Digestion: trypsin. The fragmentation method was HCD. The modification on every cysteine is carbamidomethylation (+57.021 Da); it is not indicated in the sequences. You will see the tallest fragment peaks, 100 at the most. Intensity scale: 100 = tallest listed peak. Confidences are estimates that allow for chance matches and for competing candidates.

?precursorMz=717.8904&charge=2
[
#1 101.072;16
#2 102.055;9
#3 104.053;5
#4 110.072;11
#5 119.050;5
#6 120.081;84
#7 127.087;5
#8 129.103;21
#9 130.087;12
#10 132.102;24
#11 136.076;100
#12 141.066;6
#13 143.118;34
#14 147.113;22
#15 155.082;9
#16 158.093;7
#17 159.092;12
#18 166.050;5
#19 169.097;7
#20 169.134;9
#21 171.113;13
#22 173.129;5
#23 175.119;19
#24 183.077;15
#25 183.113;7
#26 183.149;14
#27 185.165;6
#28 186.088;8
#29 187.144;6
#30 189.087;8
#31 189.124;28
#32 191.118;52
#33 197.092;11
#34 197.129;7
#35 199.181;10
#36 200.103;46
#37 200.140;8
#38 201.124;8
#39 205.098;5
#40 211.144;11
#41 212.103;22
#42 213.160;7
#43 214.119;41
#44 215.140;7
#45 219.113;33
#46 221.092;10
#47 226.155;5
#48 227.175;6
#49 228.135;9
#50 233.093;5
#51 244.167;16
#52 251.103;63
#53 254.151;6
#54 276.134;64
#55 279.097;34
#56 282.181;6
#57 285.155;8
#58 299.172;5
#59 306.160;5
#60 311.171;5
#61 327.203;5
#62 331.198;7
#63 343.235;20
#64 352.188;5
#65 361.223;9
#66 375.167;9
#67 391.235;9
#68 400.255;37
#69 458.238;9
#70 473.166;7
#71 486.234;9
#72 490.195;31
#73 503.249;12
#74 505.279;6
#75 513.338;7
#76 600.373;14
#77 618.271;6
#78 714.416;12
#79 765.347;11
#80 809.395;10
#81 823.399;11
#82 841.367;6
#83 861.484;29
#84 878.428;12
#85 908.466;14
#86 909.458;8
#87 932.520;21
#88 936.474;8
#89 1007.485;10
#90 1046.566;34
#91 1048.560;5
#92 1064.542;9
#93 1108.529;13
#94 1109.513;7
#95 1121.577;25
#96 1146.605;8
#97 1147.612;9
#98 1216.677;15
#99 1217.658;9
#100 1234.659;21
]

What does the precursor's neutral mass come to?
1433.766 Da, found by subtracting 1.00728 from the m/z and multiplying the difference by 2.

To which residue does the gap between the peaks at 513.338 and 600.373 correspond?
The gap comes to 87.035. The residue that fits is serine (S), residue mass 87.032.

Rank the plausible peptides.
{"AFGLNAFNSLGPVK": "very high, 99%"}

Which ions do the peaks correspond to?
120.08: imm(F)
129.10: y(1)-18
130.09: y(1)-17
147.11: y(1)
191.12: a(2)
219.11: b(2)
254.15: int GPV
276.13: b(3)
285.16: int GLN
299.17: int LNA
343.24: y(3)
400.26: y(4)
486.23: b(5)-17
513.34: y(5)
600.37: y(6)
714.42: y(7)
861.48: y(8)
932.52: y(9)
1046.57: y(10)
1216.68: y(12)

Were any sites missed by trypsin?
None.

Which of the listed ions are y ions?
y1, y3, y4, y5, y6, y7, y8, y9, y10 and y12.